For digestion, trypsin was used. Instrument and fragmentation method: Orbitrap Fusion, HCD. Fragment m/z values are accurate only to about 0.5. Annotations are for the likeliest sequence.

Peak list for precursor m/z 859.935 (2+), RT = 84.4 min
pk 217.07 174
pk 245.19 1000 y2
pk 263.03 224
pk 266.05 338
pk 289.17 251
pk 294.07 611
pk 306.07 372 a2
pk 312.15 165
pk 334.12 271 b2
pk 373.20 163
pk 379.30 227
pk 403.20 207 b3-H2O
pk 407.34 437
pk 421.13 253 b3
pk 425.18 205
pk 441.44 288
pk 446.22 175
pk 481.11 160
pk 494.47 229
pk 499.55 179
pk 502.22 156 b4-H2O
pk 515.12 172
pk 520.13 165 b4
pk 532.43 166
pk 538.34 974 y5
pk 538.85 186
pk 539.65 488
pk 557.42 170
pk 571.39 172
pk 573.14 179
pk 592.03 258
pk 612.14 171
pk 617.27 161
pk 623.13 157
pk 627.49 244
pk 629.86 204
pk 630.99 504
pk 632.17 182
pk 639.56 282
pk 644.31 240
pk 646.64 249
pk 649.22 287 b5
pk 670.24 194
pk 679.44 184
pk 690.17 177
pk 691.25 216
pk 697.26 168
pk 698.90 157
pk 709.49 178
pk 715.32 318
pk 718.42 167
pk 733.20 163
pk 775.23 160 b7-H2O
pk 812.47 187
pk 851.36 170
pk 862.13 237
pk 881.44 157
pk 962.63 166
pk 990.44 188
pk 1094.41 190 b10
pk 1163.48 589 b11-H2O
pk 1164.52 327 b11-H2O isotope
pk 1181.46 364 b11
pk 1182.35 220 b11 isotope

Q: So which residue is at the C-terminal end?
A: Leucine or isoleucine (L/I)

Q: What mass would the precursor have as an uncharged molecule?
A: 1717.855 Da, obtained as 2 × (m/z − 1.00728).

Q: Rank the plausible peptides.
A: WFSVESGSVDSPPVIL
Posterior probability: 0.99

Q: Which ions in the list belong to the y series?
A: y2 and y5.

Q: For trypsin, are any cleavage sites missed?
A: None present.

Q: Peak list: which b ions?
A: b2, b3, b4, b5, b10 and b11.

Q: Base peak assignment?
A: Assignment for m/z 245.19: y2, i.e. the last 2 residues (IL), charge 1+.